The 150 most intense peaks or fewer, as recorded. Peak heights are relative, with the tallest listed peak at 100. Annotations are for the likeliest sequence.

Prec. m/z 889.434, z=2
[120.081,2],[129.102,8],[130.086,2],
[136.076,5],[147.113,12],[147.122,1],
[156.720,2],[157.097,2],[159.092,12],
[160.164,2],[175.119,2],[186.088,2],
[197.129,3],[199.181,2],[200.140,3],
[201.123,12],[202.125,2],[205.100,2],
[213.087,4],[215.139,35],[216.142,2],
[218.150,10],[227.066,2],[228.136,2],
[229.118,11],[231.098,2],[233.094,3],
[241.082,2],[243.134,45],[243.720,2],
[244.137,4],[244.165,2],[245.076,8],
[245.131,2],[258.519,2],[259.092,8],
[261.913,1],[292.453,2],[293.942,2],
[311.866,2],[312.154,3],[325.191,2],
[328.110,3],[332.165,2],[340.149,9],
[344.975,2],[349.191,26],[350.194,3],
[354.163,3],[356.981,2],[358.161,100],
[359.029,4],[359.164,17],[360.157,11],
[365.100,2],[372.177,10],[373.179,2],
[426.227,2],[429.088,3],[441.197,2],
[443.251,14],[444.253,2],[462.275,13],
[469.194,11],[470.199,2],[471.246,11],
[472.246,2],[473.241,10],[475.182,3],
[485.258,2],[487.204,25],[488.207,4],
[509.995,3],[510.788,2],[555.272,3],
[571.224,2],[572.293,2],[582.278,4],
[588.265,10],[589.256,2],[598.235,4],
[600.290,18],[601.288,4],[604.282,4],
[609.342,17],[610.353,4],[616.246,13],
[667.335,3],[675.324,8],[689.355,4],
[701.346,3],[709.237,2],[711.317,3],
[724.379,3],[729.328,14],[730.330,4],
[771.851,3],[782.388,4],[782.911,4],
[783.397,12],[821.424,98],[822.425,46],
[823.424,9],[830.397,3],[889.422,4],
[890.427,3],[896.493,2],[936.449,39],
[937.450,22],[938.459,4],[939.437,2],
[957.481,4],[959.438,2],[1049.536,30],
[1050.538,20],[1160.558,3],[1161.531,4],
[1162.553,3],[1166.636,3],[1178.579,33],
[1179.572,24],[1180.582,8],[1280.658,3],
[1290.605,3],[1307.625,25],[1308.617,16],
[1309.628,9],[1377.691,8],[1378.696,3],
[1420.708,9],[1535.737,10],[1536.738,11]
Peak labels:
Imm-F: 120.081
y1-H2O+: 129.102
y1-NH3+: 130.086
y1+: 147.113
y2-H2O+: 200.140
y2-NH3+: 201.123
y2-NH3+ iso1: 202.125
internal DP: 213.087
a2+: 215.139
a2+ iso1: 216.142
y2+: 218.150
internal ED-H2O: 227.066
internal DL: 229.118
internal EE-CO: 231.098
internal EE-H2O: 241.082
b2+: 243.134
b2+ iso1: 244.137
internal ED: 245.076
internal IM: 245.131
internal EE: 259.092
y3-NH3+: 332.165
b3-H2O+: 340.149
y3+: 349.191
y3+ iso1: 350.194
internal LEE-H2O: 354.163
b3+: 358.161
b3+ iso1: 359.164
internal PDF: 360.157
internal LEE: 372.177
internal LEE iso1: 373.179
internal LDPD: 441.197
a4+: 443.251
a4+ iso1: 444.253
y4+: 462.275
b4+: 471.246
b4+ iso1: 472.246
internal PDFI: 473.241
internal DPDF: 475.182
internal LEEL: 485.258
internal EDLE: 487.204
internal EDLE iso1: 488.207
a5+: 572.293
b5-H2O+: 582.278
b5+: 600.290
internal PDFIM: 604.282
y5+: 609.342
b6-H2O+: 711.317
y6+: 724.379
b6+: 729.328
b6+ iso1: 730.330
y7+: 821.424
y7+ iso1: 822.425
y7+ iso2: 823.424
y8+: 936.449
y8+ iso1: 937.450
y8+ iso2: 938.459
b8-H2O+: 939.437
y9+: 1049.536
y9+ iso1: 1050.538
y10-H2O+: 1160.558
y10+: 1178.579
y11-NH3+: 1290.605
y11+: 1307.625
y11+ iso1: 1308.617
y11+ iso2: 1309.628
y12+: 1420.708
y13+: 1535.737
y13+ iso1: 1536.738
Likeliest peptide: IEDLEELDPDFIMAK (0.99)
Mods: none | Theoretical neutral mass: 1776.8492 Da | Matched intensity: 78% | Backbone bonds with an ion: 13 of 14 | Protein: Eukaryotic translation initiation factor 3 subunit A (EIF3A, Q14152) | Protein's organism: Homo sapiens | Neutral mass: 1776.853 Da | Order not shown by the fragments: I1-E2

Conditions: The sample comes from Homo sapiens. Fragment ions were generated by HCD.